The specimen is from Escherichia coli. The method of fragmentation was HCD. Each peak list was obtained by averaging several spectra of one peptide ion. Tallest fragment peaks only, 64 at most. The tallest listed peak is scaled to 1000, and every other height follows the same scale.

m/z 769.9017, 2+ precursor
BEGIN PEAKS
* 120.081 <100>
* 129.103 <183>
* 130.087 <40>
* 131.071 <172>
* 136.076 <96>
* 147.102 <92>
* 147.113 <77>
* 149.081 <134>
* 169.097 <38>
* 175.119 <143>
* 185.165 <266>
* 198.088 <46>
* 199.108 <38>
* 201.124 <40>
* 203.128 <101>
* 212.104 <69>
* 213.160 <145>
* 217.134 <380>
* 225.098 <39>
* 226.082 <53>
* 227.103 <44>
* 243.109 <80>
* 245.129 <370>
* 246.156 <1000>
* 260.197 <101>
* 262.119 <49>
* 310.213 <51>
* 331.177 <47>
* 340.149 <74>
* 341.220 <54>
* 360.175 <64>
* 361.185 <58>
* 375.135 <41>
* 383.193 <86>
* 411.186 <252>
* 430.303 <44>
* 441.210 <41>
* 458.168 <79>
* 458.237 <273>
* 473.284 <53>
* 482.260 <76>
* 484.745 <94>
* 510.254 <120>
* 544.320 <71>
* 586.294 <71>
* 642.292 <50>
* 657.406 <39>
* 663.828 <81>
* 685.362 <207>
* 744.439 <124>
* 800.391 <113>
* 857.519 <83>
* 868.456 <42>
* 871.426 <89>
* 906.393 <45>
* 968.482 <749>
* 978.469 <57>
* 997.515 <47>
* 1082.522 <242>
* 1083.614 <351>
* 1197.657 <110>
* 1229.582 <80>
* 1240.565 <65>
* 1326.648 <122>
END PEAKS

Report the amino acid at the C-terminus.
Arginine (R)

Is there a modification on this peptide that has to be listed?
The answer is yes: deamidation on N12.

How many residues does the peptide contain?
A total of 14 residues.

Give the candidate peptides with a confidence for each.
VLPFNPADVQPN(deam)AR (99%)

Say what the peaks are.
y2 246.156, y9 968.482, internal PF-CO 217.134, internal PF 245.129, y4 458.237, a2 185.165, y10 1082.522, y6 685.362, b2 213.160, y1 175.119, y12 1326.648, y7 800.391, imm(F) 120.081, y9++ 484.745, y8 871.426, internal PADV 383.193, y12++ 663.828, y5 586.294, internal NP 212.104, y3 361.185, b3 310.213, internal PFNPAD 642.292, internal FN 262.119, y4-NH3 441.210, internal PA 169.097

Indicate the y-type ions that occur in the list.
y1, y2, y3, y4, y5, y6, y7, y8, y9, y10 and y12.

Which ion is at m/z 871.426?
m/z 871.426 is labelled y8, which refers to the last 8 residues (ADVQPNAR), charge 1+.